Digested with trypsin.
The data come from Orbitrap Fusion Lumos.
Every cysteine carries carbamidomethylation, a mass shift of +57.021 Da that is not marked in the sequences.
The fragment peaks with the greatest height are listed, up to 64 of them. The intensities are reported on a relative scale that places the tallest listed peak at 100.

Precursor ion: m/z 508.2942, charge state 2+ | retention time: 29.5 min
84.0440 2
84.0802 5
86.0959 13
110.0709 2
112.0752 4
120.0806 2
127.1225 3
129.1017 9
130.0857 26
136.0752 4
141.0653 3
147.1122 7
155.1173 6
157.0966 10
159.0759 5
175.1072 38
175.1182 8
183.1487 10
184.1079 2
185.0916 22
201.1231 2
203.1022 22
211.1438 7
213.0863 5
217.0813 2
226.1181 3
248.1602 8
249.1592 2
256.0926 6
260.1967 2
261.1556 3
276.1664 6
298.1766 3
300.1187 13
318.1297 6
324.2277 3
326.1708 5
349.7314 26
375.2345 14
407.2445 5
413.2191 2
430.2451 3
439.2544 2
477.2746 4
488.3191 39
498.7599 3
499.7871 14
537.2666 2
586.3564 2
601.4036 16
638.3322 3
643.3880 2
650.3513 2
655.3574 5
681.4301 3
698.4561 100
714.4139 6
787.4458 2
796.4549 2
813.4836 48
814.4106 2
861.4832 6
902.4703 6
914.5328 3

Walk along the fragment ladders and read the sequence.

The precursor ion at m/z 508.2942 carries charge 2+, so its neutral mass is 1014.574 Da.

Beginning at water plus a proton (19.018), read the y ions from the C-terminus:
y1 175.1182: +156.1004 = R
y2 276.1664: +101.0482 = T
y3 375.2345: +99.0681 = V
y4 488.3191: +113.0846 = L/I
y5 601.4036: +113.0845 = L/I
y6 698.4561: +97.0525 = P
y7 813.4836: +115.0275 = D
y8 914.5328: +101.0492 = T
Between the last y ion and the whole peptide (MH+): 101.05 = T

Beginning at a proton (1.007), read the b ions from the N-terminus:
b2 203.1022: +202.0949 = a gap that fits A + M, or T + T (order open)
b3 318.1297: +115.0275 = D

The matching sequence is TTDPILVTR, which has a calculated mass of 1014.571 Da. Telling L from I takes more than these masses.

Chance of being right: 99%
Ions assigned: 86.10 -> immonium L/I | 175.11 -> a2 | 175.12 -> y1 | 183.15 -> internal PI-CO | 185.09 -> b2-H2O | 201.12 -> internal VT | 203.10 -> b2 | 211.14 -> internal PI | 213.09 -> internal DP | 217.08 -> internal TD | 276.17 -> y2 | 300.12 -> b3-H2O | 318.13 -> b3 | 324.23 -> internal PIL | 326.17 -> internal DPI | 349.73 -> y6++ | 375.23 -> y3 | 407.24 -> y7++ | 439.25 -> internal DPIL | 488.32 -> y4 | 601.40 -> y5 | 681.43 -> y6-NH3 | 698.46 -> y6 | 796.45 -> y7-NH3 | 813.48 -> y7 | 914.53 -> y8